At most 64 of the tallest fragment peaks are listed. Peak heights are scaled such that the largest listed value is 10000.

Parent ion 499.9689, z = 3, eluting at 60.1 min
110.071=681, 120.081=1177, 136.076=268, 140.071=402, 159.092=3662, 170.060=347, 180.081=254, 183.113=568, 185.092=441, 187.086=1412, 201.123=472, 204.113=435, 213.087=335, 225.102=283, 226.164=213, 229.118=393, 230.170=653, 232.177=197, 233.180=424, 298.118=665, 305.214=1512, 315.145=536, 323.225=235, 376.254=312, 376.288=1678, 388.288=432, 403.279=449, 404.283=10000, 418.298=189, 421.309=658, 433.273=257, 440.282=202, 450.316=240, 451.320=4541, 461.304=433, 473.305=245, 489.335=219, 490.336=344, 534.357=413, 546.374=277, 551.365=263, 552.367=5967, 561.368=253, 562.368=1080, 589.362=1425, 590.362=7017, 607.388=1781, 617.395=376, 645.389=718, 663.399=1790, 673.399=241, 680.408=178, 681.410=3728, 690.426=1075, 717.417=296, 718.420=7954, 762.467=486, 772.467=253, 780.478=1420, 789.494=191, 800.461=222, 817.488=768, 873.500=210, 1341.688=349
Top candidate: (tmtpro)-VWQVETK(tmtpro) (prob. 0.99)
Modifications: a TMTpro tag on the N-terminus and a TMTpro tag on K7 | Formula: C57[13C]14H114N12[15N]4O18 | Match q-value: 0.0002 | Protein's organism: Rattus norvegicus | Order not fixed by the main ion series: none
Marked peaks: 451.320 is y1, 226.164 is y1^2+, 552.367 is y2, 681.410 is y3, 780.478 is y4, 404.283 is b1, 590.362 is b2, 718.420 is b3, 817.488 is b4, 534.357 is y2-H2O, 663.399 is y3-H2O, 762.467 is y4-H2O, 800.461 is b4-NH3, 376.288 is a1, 562.368 is a2, 690.426 is a3, 789.494 is a4, 201.123 is VE-CO internal, 229.118 is VE internal, 315.145 is WQ internal, 159.092 is imm W, 305.214 is intact tag

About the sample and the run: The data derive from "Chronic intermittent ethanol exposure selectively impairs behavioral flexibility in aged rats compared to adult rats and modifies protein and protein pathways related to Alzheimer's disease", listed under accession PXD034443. The biological material was derived from Rattus norvegicus. The digesting enzyme was trypsin. The instrument used was Q Exactive HF.